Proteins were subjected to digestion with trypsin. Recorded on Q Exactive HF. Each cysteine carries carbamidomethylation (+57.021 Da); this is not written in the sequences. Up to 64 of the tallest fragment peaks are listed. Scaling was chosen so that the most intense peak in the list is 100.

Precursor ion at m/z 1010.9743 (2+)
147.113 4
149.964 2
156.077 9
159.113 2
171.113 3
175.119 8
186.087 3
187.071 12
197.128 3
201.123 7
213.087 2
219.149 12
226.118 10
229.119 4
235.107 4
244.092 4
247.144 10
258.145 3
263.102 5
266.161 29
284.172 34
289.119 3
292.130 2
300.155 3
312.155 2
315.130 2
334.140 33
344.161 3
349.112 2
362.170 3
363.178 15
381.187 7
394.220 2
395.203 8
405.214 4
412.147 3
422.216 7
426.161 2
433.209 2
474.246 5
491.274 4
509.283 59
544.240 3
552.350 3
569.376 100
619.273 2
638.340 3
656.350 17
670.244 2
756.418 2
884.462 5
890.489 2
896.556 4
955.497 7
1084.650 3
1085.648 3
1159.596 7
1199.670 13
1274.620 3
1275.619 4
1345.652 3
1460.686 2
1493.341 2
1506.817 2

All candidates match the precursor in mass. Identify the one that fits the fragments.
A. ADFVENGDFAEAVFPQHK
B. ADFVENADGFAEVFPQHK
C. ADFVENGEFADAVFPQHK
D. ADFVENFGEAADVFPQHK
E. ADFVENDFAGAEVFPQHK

B, that is, ADFVENADGFAEVFPQHK. The b and y ions that match come to 9 for A, 12 for B, 9 for C, 8 for D and 10 for E.

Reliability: 0.99
Assigned peaks: y1 147.11, b2 187.07, int. ADG 244.09, y2-18 266.16, y2 284.17, int. AEV 300.16, int. ENA 315.13, b3 334.14, int. DFV 362.17, int. PQH 363.18, y3-18 394.22, y3-17 395.20, a4 405.21, b4 433.21, y4-18 491.27, y4 509.28, b5-18 544.24, y5 656.35, y7 884.46, y8 955.50, y10 1159.60, y11 1274.62, y11+i 1275.62, y12 1345.65